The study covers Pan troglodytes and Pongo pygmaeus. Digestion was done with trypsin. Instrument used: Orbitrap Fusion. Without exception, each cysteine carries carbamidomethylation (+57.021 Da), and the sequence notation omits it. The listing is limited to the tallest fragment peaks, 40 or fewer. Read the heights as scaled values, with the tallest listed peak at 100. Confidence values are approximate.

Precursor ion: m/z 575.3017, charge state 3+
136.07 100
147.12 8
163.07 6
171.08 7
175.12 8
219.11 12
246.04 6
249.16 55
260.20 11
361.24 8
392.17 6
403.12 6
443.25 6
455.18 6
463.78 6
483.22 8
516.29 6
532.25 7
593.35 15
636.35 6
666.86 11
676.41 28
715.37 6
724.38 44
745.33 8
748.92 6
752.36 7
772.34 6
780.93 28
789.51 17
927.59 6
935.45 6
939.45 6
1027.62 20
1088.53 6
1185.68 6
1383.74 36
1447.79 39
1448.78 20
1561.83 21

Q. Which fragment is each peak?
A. 147.12 y1 +K, 260.20 y2 +L, 361.24 y3 +T, 676.41 y6 +TLT, 789.51 y7 +I, 463.78 y8^2 +H, 1027.62 y9 +T, 1185.68 y11 +GT, 593.35 y11^2, 666.86 y12^2 +M(ox), 724.38 y13^2 +D, 780.93 y14^2 +L, 392.17 b3 +YLD, 1383.74 y13-64, 715.37 y13-18^2, 748.92 y14-64^2, 249.16 a2, 136.07 immonium Y

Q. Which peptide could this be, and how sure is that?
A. YLDM(ox)GTTHITLTTLK (prob. 99%)

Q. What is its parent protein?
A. LRRC37B isoform 1 (CK820_G0028539, A0A2J8LIS4, Pan troglodytes), residues 709 to 723; number of other genes with the same peptide: 1.

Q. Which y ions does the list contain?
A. y1, y2, y3, y6, y7, y8, y9, y11, y12, y13 and y14.

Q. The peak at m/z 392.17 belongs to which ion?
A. Ion: b3. m/z: 392.17. Corresponds to the first 3 residues (YLD), charge 1+.

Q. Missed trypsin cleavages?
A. No.